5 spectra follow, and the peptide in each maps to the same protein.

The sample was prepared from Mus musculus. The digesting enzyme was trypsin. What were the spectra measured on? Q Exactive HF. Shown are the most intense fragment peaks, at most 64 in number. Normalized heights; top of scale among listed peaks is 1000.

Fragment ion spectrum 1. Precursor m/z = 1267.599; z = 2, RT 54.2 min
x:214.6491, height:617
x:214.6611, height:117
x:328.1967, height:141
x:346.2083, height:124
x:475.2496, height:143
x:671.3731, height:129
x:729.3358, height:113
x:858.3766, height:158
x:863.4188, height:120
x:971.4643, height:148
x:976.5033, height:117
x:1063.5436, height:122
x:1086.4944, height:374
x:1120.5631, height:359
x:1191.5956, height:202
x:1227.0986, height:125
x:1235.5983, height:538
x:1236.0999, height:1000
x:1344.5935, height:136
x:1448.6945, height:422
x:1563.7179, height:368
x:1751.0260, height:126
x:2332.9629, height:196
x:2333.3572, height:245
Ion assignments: 346.21 is y3 +QAK | 475.25 is y4 +E | 863.42 is y7 +QM[Oxidation]L | 976.50 is y8 +I | 1063.54 is y9 +S | 1120.56 is y10 +G | 1191.60 is y11 +A | 1448.69 is y13 +EQ | 1563.72 is y14 +D | 729.34 is b6 | 858.38 is b7 +E | 971.46 is b8 +L | 1086.49 is b9 +D | 328.20 is y3-H2O | 1235.60 is p-CH4SO^2 | 1236.10 is p-CH4SO^2 M+1
Putative peptide: VKDQEEELDEQAGSIQM[Oxidation]LEQAK
Match confidence: almost certain
Lower-ranked matches: none

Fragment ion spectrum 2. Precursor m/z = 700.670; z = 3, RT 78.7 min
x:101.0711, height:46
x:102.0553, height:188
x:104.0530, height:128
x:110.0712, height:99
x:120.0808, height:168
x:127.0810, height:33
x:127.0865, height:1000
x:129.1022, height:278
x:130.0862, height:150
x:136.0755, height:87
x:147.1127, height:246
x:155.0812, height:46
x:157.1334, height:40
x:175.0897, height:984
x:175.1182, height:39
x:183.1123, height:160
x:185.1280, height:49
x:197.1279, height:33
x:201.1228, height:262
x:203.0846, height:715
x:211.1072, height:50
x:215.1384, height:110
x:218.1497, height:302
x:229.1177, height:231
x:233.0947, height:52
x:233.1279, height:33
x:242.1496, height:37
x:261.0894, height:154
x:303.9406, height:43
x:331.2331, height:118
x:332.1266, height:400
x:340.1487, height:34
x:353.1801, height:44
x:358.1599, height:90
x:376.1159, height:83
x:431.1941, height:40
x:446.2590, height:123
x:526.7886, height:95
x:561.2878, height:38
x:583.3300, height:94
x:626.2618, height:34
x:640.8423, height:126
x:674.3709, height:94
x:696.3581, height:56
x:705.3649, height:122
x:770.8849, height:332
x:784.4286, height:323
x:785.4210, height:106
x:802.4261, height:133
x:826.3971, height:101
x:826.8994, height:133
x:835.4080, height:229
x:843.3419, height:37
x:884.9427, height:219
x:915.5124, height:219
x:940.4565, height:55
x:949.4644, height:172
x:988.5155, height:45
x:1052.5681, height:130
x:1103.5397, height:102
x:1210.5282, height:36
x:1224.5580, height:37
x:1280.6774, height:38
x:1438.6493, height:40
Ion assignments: 147.11 is y1 +K | 218.15 is y2 +A | 331.23 is y3 +I | 446.26 is y4 +D | 561.29 is y5 +D | 674.37 is y6 +I | 802.43 is y7 +Q | 915.51 is y8 +L | 1052.57 is y9 +H | 526.79 is y9^2 | 583.33 is y10^2 +L | 1280.68 is y11 +D | 640.84 is y11^2 | 705.36 is y12^2 +E | 770.88 is y13^2 +M | 835.41 is y14^2 +E | 884.94 is y15^2 +V | 949.46 is y16^2 +E | 203.08 is b2 +AM | 332.13 is b3 +E | 431.19 is b4 +V | 129.10 is y1-H2O | 130.09 is y1-NH3 | 201.12 is y2-NH3 | 696.36 is y12-H2O^2 | 826.40 is y14-H2O^2 | 826.90 is y14-NH3^2 | 940.46 is y16-H2O^2 | 175.09 is a2 | 157.13 is internal IA-CO | 185.13 is internal IA | 211.11 is internal EV-H2O | 229.12 is internal EV | 233.09 is internal ME-CO | 242.15 is internal LQ | 261.09 is internal ME | 340.15 is internal EVE-H2O | 358.16 is internal EVE | 376.12 is internal MED | 101.07 is imm Q | 102.06 is imm E | 104.05 is imm M | 110.07 is imm H
Putative peptide: AMEVEMEDLHLQIDDIAK
Match confidence: almost certain
Lower-ranked matches: none

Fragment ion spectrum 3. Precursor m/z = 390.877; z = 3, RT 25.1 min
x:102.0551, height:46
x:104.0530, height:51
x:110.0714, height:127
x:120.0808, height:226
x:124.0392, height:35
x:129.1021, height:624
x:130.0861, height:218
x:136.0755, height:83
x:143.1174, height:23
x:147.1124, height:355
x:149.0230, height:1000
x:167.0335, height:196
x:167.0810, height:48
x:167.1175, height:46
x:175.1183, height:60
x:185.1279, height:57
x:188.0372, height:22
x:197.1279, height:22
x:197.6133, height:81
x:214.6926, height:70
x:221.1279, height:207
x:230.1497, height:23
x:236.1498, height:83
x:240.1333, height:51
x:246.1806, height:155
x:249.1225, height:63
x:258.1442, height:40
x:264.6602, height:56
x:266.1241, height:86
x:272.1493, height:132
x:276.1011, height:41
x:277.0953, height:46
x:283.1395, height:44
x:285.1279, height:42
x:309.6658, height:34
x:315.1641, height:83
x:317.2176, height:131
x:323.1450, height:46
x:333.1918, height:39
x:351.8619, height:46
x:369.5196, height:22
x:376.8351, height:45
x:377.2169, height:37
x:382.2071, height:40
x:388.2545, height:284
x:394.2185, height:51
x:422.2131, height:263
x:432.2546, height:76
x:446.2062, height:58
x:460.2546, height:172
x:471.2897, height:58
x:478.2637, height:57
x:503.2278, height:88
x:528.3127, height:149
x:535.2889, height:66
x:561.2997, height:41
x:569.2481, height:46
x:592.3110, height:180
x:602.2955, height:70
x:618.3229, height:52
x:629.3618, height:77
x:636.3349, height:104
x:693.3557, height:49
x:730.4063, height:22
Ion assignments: 147.11 is y1 +K | 246.18 is y2 +V | 317.22 is y3 +A | 388.25 is y4 +A | 535.29 is y5 +M[Oxidation] | 592.31 is y6 +G | 693.36 is y7 +T | 230.15 is b2 +KT | 377.22 is b3 +F | 478.26 is b4 +T | 636.33 is b6 +TG | 129.10 is y1-H2O | 130.09 is y1-NH3 | 471.29 is y5-CH4SO | 528.31 is y6-CH4SO | 629.36 is y7-CH4SO | 730.41 is y8-CH4SO | 460.25 is b4-H2O | 561.30 is b5-H2O | 618.32 is b6-H2O | 309.67 is b6-H2O^2 | 276.10 is internal GM[Oxidation]A | 104.05 is imm M | 120.08 is imm F
Putative peptide: KTFTTGM[Oxidation]AAVK
Match confidence: almost certain
Lower-ranked matches: none

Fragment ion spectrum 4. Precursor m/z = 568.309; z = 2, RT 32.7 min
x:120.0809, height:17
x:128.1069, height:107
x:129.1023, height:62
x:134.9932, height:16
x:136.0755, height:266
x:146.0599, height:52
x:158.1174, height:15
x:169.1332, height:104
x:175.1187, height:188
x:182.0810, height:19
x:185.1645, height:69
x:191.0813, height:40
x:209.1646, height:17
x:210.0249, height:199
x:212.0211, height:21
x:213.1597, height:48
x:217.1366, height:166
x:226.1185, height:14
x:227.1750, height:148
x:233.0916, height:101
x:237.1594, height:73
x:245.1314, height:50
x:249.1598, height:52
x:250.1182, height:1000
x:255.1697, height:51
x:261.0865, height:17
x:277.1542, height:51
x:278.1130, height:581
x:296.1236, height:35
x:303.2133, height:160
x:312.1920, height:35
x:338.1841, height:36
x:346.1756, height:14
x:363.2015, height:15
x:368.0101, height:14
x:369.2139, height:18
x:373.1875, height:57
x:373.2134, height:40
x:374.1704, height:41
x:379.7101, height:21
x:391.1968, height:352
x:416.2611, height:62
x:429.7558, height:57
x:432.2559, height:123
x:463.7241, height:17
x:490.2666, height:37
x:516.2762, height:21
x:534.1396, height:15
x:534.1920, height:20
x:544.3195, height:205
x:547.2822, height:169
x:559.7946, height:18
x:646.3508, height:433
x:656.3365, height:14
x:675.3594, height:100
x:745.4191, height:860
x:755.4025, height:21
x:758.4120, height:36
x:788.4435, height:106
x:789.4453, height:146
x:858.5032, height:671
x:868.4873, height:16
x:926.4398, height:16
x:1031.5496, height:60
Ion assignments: 175.12 is y1 +R | 303.21 is y2 +K | 432.26 is y3 +E | 547.28 is y4 +D | 646.35 is y5 +V | 745.42 is y6 +V | 373.21 is y6^2 | 858.50 is y7 +I | 429.76 is y7^2 | 278.11 is b2 +NY | 391.20 is b3 +I | 490.27 is b4 +V | 261.09 is b2-NH3 | 373.19 is b3-H2O | 374.17 is b3-NH3 | 250.12 is a2 | 363.20 is a3 | 559.79 is p-NH3^2 | 185.16 is internal IV-CO | 213.16 is internal IV | 249.16 is internal YI-CO | 277.15 is internal YI | 136.08 is imm Y
Putative peptide: NYIVVDEKR
Match confidence: almost certain
Lower-ranked matches: none

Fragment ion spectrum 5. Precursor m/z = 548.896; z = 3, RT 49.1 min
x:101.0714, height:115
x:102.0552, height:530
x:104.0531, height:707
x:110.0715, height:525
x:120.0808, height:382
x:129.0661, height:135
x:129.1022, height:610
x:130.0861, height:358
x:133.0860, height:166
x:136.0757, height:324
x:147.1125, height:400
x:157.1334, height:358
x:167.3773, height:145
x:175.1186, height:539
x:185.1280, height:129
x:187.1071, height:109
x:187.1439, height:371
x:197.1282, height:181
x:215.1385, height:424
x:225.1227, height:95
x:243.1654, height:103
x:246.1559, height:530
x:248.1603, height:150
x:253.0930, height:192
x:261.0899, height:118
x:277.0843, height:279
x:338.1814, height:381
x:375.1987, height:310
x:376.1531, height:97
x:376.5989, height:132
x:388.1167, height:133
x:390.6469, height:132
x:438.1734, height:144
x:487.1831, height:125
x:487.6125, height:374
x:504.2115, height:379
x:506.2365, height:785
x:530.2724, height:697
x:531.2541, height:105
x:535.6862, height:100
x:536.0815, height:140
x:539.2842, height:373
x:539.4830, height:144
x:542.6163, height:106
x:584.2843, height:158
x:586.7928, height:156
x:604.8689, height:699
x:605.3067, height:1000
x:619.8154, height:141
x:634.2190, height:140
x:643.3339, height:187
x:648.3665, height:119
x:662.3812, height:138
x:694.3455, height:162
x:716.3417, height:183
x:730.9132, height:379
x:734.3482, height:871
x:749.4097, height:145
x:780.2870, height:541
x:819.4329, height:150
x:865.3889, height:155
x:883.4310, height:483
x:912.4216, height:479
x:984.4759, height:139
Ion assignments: 175.12 is y1 +R | 246.16 is y2 +A | 375.20 is y3 +E | 506.24 is y4 +M | 605.31 is y5 +V | 734.35 is y6 +E | 865.39 is y7 +M | 504.21 is b4 | 780.29 is b6 +M[Oxidation]E | 716.34 is y6-H2O | 388.12 is b3-NH3 | 487.18 is b4-NH3 | 634.22 is b5-NH3 | 101.07 is a1 | 376.15 is internal M[Oxidation]EV | 102.06 is imm E | 104.05 is imm M
Putative peptide: QM[Oxidation]EVM[Oxidation]EMEVMEAR
Match confidence: almost certain
Lower-ranked matches: none

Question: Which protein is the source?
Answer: Unconventional myosin-XVIIIa (Myo18a, Q9JMH9).